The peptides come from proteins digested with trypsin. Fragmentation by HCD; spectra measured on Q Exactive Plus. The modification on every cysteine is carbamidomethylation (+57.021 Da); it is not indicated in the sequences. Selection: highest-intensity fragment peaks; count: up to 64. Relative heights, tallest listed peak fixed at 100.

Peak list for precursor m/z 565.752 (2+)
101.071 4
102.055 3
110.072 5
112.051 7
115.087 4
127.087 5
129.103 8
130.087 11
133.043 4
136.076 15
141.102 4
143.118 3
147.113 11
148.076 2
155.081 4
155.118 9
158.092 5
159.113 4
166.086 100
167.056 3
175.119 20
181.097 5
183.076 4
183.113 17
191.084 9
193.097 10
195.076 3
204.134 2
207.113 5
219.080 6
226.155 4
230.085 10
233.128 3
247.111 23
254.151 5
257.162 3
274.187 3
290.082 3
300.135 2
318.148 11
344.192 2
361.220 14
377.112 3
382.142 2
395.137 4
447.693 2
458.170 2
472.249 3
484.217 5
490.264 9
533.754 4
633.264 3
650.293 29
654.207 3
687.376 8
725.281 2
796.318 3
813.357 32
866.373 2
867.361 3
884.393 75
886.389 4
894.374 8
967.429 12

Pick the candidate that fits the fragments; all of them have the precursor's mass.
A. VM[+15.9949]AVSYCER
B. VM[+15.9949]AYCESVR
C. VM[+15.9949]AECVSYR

Option B, VM[+15.9949]AYCESVR. Match counts for b and y ions: 5 for A, 9 for B and 5 for C.

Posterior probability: 99%
Labelled peaks:
102.055,imm(E)
133.043,imm(C(cam))
136.076,imm(Y)
158.092,y_1-NH3
175.119,y_1
183.113,b_2-CH4SO
191.084,internal M[+15.9949]A-CO
219.080,internal M[+15.9949]A
247.111,b_2
254.151,b_3-CH4SO
257.162,y_2-NH3
274.187,y_2
290.082,internal CE
300.135,b_3-H2O
318.148,b_3
344.192,y_3-NH3
361.220,y_3
377.112,internal CES
382.142,internal M[+15.9949]AY
395.137,internal AYC
472.249,y_4-H2O
490.264,y_4
533.754,precursor-CH4SO++
633.264,y_5-NH3
650.293,y_5
813.357,y_6
867.361,y_7-NH3
884.393,y_7
967.429,y_8-CH4SO